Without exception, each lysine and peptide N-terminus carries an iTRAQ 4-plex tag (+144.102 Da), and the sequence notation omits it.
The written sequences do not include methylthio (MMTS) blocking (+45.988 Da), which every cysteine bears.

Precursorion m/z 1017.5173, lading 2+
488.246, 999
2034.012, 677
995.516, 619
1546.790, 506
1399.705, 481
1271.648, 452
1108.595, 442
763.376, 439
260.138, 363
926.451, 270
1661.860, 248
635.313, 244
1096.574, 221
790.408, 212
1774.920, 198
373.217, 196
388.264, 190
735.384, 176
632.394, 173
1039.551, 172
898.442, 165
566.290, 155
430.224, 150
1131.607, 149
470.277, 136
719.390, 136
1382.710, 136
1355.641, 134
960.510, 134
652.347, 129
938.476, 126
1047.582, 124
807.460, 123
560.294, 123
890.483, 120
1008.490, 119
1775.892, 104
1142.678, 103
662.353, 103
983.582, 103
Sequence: DLDFQYLGMQILYDR - almost certain
Molecular formula: C90[13C]3H140N21[15N]O27S
Calculated monoisotopic mass: 2033.0050 Da
Error: +7.4 ppm
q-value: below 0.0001
Source protein: Ribonucleoside-diphosphate reductase (DN052_09530, A0A2W1KDW0)
Taxon: Acidithiobacillus ferrooxidans
Order not fixed by the main ion series: M9-Q10, L12-R15
Peak labels:
m/z 260.138: b1
m/z 373.217: b2
m/z 488.246: b3
m/z 566.290: y4
m/z 635.313: b4
m/z 662.353: y5-17
m/z 735.384: a5
m/z 763.376: b5
m/z 790.408: y6-17
m/z 898.442: a6
m/z 926.451: b6
m/z 938.476: y7
m/z 995.516: y8
m/z 1008.490: precursor-18^2+
m/z 1108.595: y9
m/z 1271.648: y10
m/z 1355.641: b10
m/z 1399.705: y11
m/z 1546.790: y12
m/z 2034.012: precursor

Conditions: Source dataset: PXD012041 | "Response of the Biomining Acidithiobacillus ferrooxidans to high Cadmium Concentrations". Sample species: Acidithiobacillus ferrooxidans ATCC 53993. The sample: strain: ATCC 53993; material: cells; itraq mix: control (114), adapted to 100 mM CdSO4 (115), 60 min shock in 75 mM CdSO4 (116). The proteins underwent trypsin digestion. MS instrument: TripleTOF 5600.